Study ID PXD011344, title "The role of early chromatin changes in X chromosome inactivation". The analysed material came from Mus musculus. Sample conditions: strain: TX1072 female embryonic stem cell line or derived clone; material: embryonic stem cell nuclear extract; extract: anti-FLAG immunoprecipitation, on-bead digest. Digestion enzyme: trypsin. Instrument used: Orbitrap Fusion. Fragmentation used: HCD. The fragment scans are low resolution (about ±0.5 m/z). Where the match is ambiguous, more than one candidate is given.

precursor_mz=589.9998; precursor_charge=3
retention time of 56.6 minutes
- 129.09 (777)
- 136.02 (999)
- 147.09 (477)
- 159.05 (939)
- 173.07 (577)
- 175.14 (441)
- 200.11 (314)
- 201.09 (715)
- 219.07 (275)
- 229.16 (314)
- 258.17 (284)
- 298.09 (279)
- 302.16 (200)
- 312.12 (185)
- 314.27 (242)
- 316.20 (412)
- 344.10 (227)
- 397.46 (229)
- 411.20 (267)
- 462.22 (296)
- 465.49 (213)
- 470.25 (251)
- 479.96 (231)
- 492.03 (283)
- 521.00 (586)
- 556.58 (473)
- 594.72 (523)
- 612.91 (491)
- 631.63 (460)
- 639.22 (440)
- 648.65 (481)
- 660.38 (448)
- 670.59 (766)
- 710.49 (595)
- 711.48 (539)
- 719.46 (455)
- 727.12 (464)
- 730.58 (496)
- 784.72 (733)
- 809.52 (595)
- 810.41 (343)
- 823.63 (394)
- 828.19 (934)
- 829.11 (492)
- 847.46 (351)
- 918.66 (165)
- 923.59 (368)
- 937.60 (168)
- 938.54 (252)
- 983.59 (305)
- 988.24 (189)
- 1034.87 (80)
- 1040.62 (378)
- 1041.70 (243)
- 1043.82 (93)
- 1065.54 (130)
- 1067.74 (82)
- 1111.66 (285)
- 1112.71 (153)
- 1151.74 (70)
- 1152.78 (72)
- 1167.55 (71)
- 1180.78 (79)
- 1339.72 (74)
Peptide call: LSDIDLAGPLQKEIQK (very high)
Modified residues: none
Formula: C78H134N20O26
Protein match: Condensin complex subunit 1 (Ncapd2, Q8K2Z4)
Taxon: Mus musculus
Order taken from the database: P9-Q15
Ion assignments: 828.19 is y15++; 129.09 is y1-H2O; 670.59 is y12++; 784.72 is y14++; 201.09 is b2; 521.00 is y9++; 173.07 is a2; 612.91 is y11++; 147.09 is y1; 556.58 is y10++; 727.12 is y13++; 316.20 is b3; 1040.62 is y9; 983.59 is y8; 1111.66 is y10; 258.17 is y2-NH3; 298.09 is b3-H2O; 411.20 is b4-H2O; 1041.70 is y9 M+1; 1112.71 is y10 M+1; 1339.72 is y12